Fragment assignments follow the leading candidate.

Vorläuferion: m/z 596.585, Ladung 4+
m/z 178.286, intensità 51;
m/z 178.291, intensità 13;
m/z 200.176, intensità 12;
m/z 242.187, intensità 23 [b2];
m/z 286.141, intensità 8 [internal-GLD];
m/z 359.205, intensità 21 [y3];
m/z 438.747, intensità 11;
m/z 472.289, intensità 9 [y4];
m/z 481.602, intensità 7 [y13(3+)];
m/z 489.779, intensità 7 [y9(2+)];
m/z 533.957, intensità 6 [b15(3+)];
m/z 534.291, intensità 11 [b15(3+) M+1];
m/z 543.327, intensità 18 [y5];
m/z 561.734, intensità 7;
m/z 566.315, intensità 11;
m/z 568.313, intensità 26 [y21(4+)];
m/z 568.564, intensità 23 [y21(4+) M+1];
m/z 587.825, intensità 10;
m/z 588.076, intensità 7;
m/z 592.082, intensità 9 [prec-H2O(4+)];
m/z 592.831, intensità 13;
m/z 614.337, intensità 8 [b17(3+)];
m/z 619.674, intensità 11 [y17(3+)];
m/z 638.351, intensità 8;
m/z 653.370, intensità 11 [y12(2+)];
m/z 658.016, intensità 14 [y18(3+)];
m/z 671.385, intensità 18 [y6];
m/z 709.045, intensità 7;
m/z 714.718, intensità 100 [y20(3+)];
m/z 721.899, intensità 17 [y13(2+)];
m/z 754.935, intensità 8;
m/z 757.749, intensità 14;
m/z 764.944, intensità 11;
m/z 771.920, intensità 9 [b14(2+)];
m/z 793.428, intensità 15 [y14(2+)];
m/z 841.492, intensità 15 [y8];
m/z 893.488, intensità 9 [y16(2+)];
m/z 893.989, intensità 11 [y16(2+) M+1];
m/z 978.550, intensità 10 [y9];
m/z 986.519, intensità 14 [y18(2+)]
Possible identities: {"LKGLDASIE(+14.02)HDIVHGLQALPSR": "highly likely"}
Chemical formula: C105H175N31O32
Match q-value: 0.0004
Organism: Escherichia coli
Neutral mass: 2382.311 Da
Order not shown by the fragments: G3-L4, S7-I8, D11-V13, P20-R22

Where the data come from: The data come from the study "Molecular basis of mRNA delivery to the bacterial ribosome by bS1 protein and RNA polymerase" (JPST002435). Origin (species): Escherichia coli. Conditions of this sample: fraction: peptide SEC fraction 7. Protease: trypsin. Instrument: Orbitrap Fusion Lumos; fragmentation: HCD.